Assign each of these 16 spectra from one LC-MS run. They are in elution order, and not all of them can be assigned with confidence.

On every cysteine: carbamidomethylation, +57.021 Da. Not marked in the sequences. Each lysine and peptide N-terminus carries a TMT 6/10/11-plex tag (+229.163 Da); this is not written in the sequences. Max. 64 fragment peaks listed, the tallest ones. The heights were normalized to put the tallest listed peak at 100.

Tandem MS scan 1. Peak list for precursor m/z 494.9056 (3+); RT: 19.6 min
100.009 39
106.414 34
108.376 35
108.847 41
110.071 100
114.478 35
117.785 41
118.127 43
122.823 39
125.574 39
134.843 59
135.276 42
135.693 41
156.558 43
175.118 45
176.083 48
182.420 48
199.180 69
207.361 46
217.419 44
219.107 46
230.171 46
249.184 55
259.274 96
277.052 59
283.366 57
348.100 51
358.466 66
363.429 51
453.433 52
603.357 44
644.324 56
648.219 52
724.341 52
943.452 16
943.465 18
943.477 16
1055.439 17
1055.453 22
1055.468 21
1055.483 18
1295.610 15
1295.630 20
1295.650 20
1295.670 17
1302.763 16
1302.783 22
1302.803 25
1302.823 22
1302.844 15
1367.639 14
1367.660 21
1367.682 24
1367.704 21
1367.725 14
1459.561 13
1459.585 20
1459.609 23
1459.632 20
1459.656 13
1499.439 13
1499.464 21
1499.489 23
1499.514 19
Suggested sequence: not identified
Measured neutral mass: 1481.695 Da

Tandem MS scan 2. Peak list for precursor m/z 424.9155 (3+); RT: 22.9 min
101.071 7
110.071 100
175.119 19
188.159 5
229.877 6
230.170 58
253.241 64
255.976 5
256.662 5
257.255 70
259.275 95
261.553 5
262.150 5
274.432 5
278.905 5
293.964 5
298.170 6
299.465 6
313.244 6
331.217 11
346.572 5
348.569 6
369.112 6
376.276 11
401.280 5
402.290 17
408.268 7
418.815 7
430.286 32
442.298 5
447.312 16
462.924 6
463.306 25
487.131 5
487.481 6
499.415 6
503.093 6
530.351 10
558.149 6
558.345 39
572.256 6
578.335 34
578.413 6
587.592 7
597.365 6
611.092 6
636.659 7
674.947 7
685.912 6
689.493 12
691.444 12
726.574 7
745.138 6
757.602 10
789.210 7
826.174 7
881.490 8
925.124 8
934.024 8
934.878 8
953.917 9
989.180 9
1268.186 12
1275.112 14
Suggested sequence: TVQHDSK
Assignment confidence: 80%
Measured neutral mass: 1271.725 Da
What each peak is:
ion	m/z
Q immonium	101.071
H immonium	110.071
tag ion	230.170
b1	331.217
y1	376.276
a2	402.290
b2	430.286
y2	463.306
a3	530.351
b3	558.345
y3	578.335

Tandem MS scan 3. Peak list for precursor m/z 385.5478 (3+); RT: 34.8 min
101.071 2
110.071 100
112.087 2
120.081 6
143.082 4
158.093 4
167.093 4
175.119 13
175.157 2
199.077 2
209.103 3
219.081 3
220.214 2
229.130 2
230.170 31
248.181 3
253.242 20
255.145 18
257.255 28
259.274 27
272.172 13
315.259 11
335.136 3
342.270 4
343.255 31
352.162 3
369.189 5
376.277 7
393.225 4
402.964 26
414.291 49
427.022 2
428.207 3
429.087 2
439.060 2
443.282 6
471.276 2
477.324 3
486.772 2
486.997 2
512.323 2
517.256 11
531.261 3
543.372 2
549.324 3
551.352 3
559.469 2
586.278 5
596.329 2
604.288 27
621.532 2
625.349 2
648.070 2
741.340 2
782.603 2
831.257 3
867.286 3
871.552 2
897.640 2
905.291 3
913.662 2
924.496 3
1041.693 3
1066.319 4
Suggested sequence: LAHSMNPR
Assignment confidence: 95%
Share of listed intensity explained: 60%
From protein: Uncharacterized protein (MGAL_10B083685, A0A8B6DLP8)
Measured neutral mass: 1153.622 Da
What each peak is:
ion	m/z
H immonium	110.071
R-NH3 immonium	112.087
y1-NH3	158.093
y1	175.119
int AH	209.103
int SM	219.081
tag ion	230.170
y2-NH3	255.145
y2	272.172
a1	315.259
b1	343.255
y3-NH3	369.189
b2	414.291
y4	517.256
b3	551.352
y5-H2O	586.278
y5	604.288
y6	741.340

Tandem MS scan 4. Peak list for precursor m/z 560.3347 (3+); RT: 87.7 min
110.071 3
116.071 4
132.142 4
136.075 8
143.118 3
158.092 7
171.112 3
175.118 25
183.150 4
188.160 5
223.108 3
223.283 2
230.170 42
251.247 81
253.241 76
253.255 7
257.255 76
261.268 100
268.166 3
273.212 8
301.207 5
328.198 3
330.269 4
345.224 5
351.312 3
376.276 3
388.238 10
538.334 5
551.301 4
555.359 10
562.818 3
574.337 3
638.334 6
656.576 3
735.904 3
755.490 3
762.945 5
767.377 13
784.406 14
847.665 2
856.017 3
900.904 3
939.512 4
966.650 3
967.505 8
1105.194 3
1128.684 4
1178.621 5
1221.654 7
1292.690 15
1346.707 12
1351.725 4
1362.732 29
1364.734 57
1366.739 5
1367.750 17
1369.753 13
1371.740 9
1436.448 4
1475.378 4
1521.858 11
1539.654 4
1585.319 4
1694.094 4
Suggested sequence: no confident match
Measured neutral mass: 1677.982 Da

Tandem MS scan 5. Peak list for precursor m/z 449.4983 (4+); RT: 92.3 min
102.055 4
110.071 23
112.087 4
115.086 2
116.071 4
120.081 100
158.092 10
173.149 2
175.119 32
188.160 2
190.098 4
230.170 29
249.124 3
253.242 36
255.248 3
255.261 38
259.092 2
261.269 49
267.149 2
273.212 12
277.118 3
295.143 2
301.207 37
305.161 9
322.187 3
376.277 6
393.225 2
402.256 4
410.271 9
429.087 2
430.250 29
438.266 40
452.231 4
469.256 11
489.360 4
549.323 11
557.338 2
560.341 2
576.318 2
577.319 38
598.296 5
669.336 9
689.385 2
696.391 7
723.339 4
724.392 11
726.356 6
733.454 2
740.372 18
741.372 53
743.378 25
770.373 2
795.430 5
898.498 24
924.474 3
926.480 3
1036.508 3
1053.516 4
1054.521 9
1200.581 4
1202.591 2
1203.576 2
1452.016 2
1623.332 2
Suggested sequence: unidentified
Measured neutral mass: 1793.964 Da

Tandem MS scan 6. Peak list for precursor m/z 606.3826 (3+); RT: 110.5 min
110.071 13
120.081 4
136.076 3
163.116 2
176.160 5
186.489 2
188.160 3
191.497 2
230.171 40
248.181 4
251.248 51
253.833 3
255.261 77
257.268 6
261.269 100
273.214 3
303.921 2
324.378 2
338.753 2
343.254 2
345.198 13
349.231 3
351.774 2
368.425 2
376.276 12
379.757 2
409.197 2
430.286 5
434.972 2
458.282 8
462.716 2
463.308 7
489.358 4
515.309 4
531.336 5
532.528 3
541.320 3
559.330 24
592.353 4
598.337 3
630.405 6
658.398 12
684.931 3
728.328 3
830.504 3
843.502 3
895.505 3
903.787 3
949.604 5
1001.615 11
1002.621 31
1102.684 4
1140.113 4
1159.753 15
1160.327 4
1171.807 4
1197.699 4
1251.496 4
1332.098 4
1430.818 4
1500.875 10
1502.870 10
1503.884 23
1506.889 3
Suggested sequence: DLTVPLKESK
Assignment confidence: 99%
Share of listed intensity explained: 26%
From protein: Uncharacterized protein (MGAL_10B054159, A0A8B6EHR8)
Measured neutral mass: 1816.126 Da
What each peak is:
ion	m/z
tag ion	230.171
b1	345.198
y1	376.276
a2	430.286
b2	458.282
y2	463.308
a3	531.336
b3-H2O	541.320
b3	559.330
y3	592.353
a4	630.405
b4	658.398
y4	949.604
y6	1159.753

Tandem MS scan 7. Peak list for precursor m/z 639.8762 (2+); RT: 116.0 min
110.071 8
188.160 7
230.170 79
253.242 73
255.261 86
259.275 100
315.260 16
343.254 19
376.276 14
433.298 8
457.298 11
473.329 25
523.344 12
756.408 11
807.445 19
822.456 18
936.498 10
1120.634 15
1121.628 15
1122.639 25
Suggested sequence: INPSDFK
Assignment confidence: 70%
Measured neutral mass: 1277.738 Da
What each peak is:
ion	m/z
tag ion	230.170
a1	315.260
b1	343.254
y1	376.276
b2	457.298
y2	523.344
b5	756.408
y5	822.456
y6	936.498

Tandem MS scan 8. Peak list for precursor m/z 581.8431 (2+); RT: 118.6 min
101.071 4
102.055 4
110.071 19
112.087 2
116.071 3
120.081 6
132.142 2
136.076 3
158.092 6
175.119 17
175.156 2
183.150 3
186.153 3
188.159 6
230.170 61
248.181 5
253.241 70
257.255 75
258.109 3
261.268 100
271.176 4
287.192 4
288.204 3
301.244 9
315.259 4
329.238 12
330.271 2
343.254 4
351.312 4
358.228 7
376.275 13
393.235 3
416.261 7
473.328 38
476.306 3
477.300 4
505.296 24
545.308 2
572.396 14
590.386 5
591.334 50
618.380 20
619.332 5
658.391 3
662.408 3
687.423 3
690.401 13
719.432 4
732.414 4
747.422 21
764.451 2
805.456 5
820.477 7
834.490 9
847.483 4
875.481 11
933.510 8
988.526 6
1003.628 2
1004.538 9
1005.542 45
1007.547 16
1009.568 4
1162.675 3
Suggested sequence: GAFLEQLR
Assignment confidence: 50%
Close rivals: GAFLELQR - 25%
Measured neutral mass: 1161.672 Da
What each peak is, assuming the first:
ion	m/z
Q immonium	101.071
E immonium	102.055
R-NH3 immonium	112.087
F immonium	120.081
y1-NH3	158.092
y1	175.119
tag ion	230.170
y2-NH3	271.176
b1	287.192
y2	288.204
b2	358.228
y3	416.261
a3	477.300
b3	505.296
y4	545.308
a4	590.386
b4	618.380
y5	658.391
a5	719.432
b5	747.422
y6	805.456
a6	847.483
b6	875.481
parent	1162.675

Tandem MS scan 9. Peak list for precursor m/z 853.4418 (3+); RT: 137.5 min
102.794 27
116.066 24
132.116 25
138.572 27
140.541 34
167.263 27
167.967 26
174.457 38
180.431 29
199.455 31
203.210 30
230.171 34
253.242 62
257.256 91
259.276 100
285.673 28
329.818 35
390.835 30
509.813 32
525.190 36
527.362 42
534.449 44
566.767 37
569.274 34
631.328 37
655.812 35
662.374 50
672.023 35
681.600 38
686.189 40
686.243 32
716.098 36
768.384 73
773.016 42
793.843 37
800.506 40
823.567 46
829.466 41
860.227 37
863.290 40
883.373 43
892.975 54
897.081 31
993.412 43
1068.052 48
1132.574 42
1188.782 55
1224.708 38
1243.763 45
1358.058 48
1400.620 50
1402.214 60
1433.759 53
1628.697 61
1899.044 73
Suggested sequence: unidentified
Measured neutral mass: 2557.304 Da

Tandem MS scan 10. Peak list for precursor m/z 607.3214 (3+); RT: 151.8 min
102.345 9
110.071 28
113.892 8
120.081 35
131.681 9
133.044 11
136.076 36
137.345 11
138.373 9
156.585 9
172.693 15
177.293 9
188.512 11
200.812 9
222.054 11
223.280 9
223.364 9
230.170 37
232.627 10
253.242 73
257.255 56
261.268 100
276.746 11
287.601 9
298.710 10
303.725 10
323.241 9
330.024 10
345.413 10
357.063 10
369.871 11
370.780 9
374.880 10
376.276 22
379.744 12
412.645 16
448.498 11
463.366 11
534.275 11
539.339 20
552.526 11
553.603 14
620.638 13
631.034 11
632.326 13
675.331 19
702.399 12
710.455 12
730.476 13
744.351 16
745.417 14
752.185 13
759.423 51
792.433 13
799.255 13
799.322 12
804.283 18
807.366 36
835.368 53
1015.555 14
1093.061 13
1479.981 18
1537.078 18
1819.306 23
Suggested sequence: ECVGCLLGYYK
Assignment confidence: 90%
Share of listed intensity explained: 25%
From protein: Tyrosine-protein kinase ephrin type A/B receptor-like domain-containing protein (MGAL_10B024072, A0A8B6FCM7)
Measured neutral mass: 1818.942 Da
What each peak is:
ion	m/z
C(cam) immonium	133.044
Y immonium	136.076
tag ion	230.170
y1	376.276
y2	539.339
b4	675.331
y3	702.399
y4	759.423
a5	807.366
b5	835.368

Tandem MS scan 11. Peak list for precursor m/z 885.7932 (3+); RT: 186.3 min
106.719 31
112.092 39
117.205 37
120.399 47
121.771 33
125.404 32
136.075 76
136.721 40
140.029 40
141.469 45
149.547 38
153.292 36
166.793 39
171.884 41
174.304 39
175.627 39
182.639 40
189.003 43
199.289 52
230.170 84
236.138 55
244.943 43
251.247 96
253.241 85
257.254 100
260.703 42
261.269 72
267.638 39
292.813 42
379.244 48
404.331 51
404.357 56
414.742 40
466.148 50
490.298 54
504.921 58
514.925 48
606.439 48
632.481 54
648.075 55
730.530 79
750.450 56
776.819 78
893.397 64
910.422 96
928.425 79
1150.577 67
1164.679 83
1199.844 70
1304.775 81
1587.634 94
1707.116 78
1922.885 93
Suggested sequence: unassigned
Measured neutral mass: 2654.358 Da

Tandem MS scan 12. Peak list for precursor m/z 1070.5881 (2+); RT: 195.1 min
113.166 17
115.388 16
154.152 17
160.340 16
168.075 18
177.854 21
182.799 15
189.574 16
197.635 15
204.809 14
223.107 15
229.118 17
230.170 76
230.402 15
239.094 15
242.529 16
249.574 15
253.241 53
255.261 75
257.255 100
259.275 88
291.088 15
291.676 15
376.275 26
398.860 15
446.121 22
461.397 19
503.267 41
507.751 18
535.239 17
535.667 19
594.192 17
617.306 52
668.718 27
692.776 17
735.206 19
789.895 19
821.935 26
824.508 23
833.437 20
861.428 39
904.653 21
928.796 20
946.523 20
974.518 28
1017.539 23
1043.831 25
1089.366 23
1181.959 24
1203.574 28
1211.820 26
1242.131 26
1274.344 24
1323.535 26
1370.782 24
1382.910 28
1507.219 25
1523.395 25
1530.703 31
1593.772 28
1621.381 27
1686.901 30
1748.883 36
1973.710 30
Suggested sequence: GSENPFINDLFTVTK
Assignment confidence: 85%
Share of listed intensity explained: 21%
Measured neutral mass: 2139.162 Da
What each peak is:
ion	m/z
tag ion	230.170
y1	376.275
b3	503.267
b4	617.306
y5	824.508
a6	833.437
b6	861.428
a7	946.523
b7	974.518
b9	1203.574

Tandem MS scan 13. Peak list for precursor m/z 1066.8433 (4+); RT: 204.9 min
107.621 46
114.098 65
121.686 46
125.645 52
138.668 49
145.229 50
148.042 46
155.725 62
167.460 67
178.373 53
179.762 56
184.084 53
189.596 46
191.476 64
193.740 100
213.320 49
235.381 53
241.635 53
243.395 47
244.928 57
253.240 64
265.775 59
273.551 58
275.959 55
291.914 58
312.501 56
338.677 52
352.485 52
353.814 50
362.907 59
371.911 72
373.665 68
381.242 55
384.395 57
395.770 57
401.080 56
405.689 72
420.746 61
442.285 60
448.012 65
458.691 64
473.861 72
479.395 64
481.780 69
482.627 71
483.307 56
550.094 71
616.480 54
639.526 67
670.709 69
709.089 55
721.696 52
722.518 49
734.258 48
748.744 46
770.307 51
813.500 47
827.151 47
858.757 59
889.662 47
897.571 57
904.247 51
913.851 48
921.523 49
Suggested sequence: no confident match
Measured neutral mass: 4263.344 Da

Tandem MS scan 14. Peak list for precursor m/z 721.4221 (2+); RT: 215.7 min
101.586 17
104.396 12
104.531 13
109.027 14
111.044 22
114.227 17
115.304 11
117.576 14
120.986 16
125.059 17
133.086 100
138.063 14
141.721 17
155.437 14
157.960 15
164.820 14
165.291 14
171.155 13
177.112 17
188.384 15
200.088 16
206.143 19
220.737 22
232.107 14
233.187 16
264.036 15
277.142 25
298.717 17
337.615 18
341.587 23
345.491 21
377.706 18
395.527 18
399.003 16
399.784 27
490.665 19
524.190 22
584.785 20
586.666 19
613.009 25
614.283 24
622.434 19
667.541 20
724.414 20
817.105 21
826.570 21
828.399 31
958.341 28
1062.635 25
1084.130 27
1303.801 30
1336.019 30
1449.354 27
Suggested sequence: no confident match
Measured neutral mass: 1440.830 Da

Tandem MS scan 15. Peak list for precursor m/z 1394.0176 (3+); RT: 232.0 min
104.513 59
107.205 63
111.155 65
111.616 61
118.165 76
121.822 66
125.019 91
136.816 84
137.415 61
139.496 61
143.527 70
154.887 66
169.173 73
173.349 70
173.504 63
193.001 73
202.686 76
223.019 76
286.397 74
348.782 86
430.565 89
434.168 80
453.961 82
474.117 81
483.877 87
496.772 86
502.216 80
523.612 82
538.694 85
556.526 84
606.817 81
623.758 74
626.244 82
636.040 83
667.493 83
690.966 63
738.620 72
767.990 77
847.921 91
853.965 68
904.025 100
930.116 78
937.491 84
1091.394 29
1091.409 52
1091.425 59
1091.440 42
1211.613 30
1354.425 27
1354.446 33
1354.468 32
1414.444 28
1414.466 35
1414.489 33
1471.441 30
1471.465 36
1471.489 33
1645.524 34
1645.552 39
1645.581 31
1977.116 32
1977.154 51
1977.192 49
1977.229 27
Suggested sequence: unknown
Measured neutral mass: 4179.031 Da

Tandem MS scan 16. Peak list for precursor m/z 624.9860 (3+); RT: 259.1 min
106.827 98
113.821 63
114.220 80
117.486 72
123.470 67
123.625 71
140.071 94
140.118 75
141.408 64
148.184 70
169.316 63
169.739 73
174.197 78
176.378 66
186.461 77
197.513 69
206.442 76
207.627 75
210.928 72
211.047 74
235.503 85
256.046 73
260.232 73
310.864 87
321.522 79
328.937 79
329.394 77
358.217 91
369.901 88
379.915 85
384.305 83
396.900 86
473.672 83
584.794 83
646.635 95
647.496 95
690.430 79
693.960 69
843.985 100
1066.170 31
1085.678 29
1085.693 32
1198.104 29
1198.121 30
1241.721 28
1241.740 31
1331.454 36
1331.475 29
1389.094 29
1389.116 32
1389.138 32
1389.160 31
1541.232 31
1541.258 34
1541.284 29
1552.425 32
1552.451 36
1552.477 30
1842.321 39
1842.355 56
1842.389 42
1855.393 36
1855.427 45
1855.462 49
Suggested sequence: unidentified
Measured neutral mass: 1871.936 Da

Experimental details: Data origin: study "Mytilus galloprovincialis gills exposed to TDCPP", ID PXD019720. The biological source of the sample is Mytilus galloprovincialis. Experimental condition: run type: fraction series; material: gills; mixed conditions: control, solvent control (acetone) and TDCPP 10 µg/L at 7 and 28 days; extract: high pH reversed-phase peptide fraction; fraction: fraction 6. Protease used: trypsin. The experiment used LTQ Orbitrap Elite as its mass spectrometer.